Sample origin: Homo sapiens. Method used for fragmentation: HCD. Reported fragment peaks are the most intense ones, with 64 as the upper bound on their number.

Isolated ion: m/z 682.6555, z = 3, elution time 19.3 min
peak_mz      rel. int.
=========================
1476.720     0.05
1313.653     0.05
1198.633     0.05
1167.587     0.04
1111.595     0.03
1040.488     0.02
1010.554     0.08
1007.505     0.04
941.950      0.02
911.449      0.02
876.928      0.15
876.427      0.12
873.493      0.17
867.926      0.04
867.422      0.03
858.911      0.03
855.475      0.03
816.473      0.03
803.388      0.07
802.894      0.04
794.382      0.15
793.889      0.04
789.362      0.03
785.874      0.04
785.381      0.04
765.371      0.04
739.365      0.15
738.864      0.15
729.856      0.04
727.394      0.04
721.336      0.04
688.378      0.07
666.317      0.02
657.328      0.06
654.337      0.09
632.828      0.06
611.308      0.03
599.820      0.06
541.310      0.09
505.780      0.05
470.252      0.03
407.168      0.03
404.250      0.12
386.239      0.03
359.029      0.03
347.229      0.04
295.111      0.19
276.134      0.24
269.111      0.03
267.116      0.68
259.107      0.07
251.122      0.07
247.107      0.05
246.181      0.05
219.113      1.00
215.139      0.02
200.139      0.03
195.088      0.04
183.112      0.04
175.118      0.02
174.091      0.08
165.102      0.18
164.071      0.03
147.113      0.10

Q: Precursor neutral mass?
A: Using (m/z − 1.00728) × 3, the mass is 2044.945 Da.

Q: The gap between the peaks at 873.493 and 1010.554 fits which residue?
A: The gap is 137.061, which matches histidine (H), residue mass 137.059.

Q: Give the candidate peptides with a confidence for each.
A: YMFQYDSTHGKFHGTVK
Confidence in the match: 0.99

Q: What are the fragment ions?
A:
* 147.11 = y1+
* 246.18 = y2+
* 347.23 = y3+
* 404.25 = y4+
* 541.31 = y5+
* 688.38 = y6+
* 816.47 = y7+
* 873.49 = y8+
* 1010.55 = y9+
* 505.78 = y9++
* 1111.60 = y10+
* 1198.63 = y11+
* 599.82 = y11++
* 1313.65 = y12+
* 657.33 = y12++
* 1476.72 = y13+
* 738.86 = y13++
* 802.89 = y14++
* 876.43 = y15++
* 941.95 = y16++
* 295.11 = b2+
* 386.24 = y4-H2O+
* 855.48 = y8-H2O+
* 729.86 = y13-H2O++
* 793.89 = y14-H2O++
* 794.38 = y14-NH3++
* 867.42 = y15-H2O++
* 267.12 = a2+
* 195.09 = internal-HG
* 276.13 = internal-FQ
* 470.25 = internal-HGKF
* 739.37 = y13++ 13C
* 867.93 = y15-H2O++ 13C
* 876.93 = y15++ 13C

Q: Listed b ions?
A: b2.

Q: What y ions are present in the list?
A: y1, y2, y3, y4, y5, y6, y7, y8, y9, y10, y11, y12, y13, y14, y15 and y16.